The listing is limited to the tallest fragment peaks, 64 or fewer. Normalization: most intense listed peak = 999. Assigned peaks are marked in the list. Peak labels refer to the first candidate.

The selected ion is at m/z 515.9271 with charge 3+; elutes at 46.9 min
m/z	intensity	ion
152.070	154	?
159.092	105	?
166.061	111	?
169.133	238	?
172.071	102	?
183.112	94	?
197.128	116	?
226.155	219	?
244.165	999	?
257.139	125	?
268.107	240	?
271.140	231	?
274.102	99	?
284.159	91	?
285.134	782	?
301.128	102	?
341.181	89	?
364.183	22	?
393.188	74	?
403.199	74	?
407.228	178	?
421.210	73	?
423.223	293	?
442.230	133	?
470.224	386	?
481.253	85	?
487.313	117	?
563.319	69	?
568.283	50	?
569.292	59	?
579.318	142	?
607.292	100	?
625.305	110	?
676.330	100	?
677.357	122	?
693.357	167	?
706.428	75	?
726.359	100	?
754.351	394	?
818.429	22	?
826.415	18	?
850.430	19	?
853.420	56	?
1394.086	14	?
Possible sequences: not identified

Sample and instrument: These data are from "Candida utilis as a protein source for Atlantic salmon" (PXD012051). Species sampled: Salmo salar. Conditions of this sample: material: blood plasma. Digestion: trypsin. The experiment used Q Exactive as its mass spectrometer.